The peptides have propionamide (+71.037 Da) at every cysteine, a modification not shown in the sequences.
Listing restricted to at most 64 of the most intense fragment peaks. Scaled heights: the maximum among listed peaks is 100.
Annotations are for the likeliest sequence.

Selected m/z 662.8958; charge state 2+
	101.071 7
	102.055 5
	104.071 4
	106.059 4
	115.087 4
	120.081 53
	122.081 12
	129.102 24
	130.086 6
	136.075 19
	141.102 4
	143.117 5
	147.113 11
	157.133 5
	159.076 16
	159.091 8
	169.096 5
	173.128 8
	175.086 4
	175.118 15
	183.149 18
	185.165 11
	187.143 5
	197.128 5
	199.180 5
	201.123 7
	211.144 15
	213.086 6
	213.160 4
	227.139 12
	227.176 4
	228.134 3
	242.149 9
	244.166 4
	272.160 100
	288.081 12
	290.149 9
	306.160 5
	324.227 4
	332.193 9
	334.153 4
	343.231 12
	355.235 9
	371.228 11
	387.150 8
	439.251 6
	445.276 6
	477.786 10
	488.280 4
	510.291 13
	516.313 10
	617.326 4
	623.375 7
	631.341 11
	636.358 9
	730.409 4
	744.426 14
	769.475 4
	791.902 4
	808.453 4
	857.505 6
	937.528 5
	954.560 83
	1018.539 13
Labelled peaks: 147.113 -> y1; 332.193 -> y3; 445.276 -> y4; 516.313 -> y5; 631.341 -> y6; 744.426 -> y7; 857.505 -> y8; 954.560 -> y9; 477.786 -> y9 2+; 159.076 -> b2; 272.160 -> b3; 371.228 -> b4; 129.102 -> y1-H2O; 130.086 -> y1-NH3; 201.123 -> y2-NH3; 937.528 -> y9-NH3; 244.166 -> a3; 343.231 -> a4; 183.149 -> internal-PL-CO; 185.165 -> internal-LV-CO; 197.128 -> internal-VP; 199.180 -> internal-LL-CO; 211.144 -> internal-PL; 213.160 -> internal-LV; 227.176 -> internal-LL; 228.134 -> internal-IN; 324.227 -> internal-PLL; 439.251 -> internal-PLLD; 510.291 -> internal-PLLDA; 623.375 -> internal-PLLDAI
Best hit: TGLVPLLDAINAK, probability 0.99
PTMs: none
Mass error: +0.6 ppm
Intensity explained: 61%
Backbone bonds with an ion: 10 of 12
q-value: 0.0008
Protein: Carboxypeptidase M32 (PANT1444_LOCUS1018, A0A7S0DX94)
Residues: 220-232
Observed mass: 1323.777 Da

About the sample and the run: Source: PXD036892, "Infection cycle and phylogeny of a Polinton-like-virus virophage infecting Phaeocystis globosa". Experimental condition: method: Q Exactive HF. Enzyme used for proteolysis: trypsin. Fragmented using HCD.